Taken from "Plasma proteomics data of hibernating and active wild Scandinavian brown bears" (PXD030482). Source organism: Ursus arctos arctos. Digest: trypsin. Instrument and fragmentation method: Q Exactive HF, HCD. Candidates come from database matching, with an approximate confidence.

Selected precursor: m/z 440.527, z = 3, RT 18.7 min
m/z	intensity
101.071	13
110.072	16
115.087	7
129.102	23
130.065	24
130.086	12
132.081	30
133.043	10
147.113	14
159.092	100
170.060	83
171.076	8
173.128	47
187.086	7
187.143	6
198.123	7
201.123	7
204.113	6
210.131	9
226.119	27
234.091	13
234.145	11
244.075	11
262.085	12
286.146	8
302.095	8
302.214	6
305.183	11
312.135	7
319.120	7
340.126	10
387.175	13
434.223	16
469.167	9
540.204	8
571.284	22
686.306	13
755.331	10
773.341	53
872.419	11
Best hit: WC[Carbamidomethyl]TVSN[Deamidated]HEASK
Estimated confidence: 0.99
Lower-ranked matches: none close
Modifications: carbamidomethylation on C2 and deamidation on N6
Explained intensity: 64%
Cleavages seen: 8 of 10
Precursor neutral mass: 1318.559 Da
Order not shown by the fragments: W1-T3
Peak identities: 159.09 = immonium W; 773.34 = y7; 173.13 = internal-TV-CO; 129.10 = y1-H2O; 571.28 = y5; 110.07 = immonium H; 434.22 = y4; 147.11 = y1; 387.18 = y7++; 686.31 = y6; 234.09 = internal-C[Carbamidomethyl]T-CO; 130.09 = y1-NH3; 262.09 = internal-C[Carbamidomethyl]T; 305.18 = y3; 234.15 = y2; 872.42 = y8; 244.08 = internal-C[Carbamidomethyl]T-H2O; 340.13 = internal-SN[Deamidated]H; 133.04 = immonium C(cam); 755.33 = y7-H2O; 469.17 = internal-SN[Deamidated]HE; 286.15 = y5++; 201.12 = internal-TV; 319.12 = a2